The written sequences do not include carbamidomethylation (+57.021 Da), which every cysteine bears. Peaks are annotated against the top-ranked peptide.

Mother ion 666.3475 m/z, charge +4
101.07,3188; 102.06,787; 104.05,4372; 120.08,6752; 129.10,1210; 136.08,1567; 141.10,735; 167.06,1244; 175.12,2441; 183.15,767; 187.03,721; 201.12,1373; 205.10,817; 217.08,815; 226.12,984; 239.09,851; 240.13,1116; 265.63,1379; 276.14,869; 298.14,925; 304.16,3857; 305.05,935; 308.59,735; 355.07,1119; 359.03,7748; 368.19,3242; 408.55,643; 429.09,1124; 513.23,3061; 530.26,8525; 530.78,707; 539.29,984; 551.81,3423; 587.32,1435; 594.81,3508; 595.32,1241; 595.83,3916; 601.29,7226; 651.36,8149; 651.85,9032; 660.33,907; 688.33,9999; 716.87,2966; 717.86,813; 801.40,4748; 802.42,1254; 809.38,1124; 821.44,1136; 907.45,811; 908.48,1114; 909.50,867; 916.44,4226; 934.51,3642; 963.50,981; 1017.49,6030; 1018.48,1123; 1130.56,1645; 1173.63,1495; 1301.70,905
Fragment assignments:
* 175.12 = y1 +R
* 304.16 = y2 +E
* 530.26 = y4 +PE
* 265.63 = y4(2+)
* 601.29 = y5 +A
* 688.33 = y6 +S
* 801.40 = y7 +L
* 916.44 = y8 +D
* 1017.49 = y9 +T
* 1130.56 = y10 +I
* 821.44 = b8
* 934.51 = b9 +L
* 551.81 = b11(2+) +PA
* 1173.63 = b12 +A
* 587.32 = b12(2+)
* 1301.70 = b13 +Q
* 651.36 = b13(2+)
* 716.87 = b14(2+) +M
* 513.23 = y4-NH3
* 183.15 = a2
* 201.12 = internal LS
* 217.08 = internal TD
* 226.12 = internal PGA
* 240.13 = internal PAA
* 298.14 = internal APE
* 368.19 = internal PAAQ
* 101.07 = immonium Q
* 102.06 = immonium E
* 104.05 = immonium M
* 651.85 = b13(2+) M+1
Call: LPGALMHTLPAAQMVITDLSAPEER with an M+1 precursor, probability 90%
Monoisotopic mass: 2660.3666 Da; Explained intensity: 69%; Bond coverage: 15 of 24; Organism: Homo sapiens; Order taken from the database: L1-T8, P10-A11, P22-E23

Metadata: Derived from Homo sapiens. Sample details: material: kidney tissue; method: LC-MS/MS, Q Exactive HF. Peptides were produced with trypsin as the protease. How were the ions fragmented? By HCD.